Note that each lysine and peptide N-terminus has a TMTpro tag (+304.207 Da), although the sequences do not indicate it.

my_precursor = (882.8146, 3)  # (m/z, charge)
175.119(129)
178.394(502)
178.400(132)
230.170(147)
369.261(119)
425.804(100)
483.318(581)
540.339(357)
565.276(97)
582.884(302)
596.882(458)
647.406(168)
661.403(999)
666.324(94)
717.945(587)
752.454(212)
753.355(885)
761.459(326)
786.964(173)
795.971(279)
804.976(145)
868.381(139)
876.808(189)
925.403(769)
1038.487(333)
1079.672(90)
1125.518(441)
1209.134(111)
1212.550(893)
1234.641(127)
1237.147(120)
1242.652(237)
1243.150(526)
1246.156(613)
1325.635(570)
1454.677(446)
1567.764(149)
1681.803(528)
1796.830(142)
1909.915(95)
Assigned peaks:
y1: 175.119
y5: 565.276
y6: 666.324
y7: 753.355
y8: 868.381
y9: 925.403
y10: 1038.487
y11: 1125.518
y12: 1212.550
y13: 1325.635
y14: 1454.677
y15: 1567.764
y16: 1681.803
y17: 1796.830
y18: 1909.915
b1^2: 369.261
b2^2: 425.804
b3^2: 483.318
b4: 1079.672
b4^2: 540.339
b5^2: 596.882
b6^2: 661.403
b7^2: 717.945
b8^2: 761.459
b9^2: 804.976
b8-18^2: 752.454
b9-18^2: 795.971
precursor-18^3: 876.808
Best hit: KLDNIELSSIGDSTAMTSR
Estimated confidence: very high, 99%
PTMs: only the fixed ones
Species: Saccharomyces cerevisiae
Precursor neutral mass: 2645.422 Da
Residues whose order the peaks leave open: A15-S18

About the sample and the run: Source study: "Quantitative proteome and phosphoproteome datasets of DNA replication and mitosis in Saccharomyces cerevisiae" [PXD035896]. Sample species: Saccharomyces cerevisiae. Cells harvested by centrifugation, rinsed with 20% TCA, digested, TMT-labelled and multiplexed; proteome and phosphopeptide-enriched fractions analysed on Orbitrap Fusion Lumos and Orbitrap Eclipse. The sample: strain: W303; material: cells; genotype: wild type; medium: YEPD (yeast extract, peptone, glucose); method: TMT isobaric labelling. Digestion: trypsin. The fragmentation method was HCD.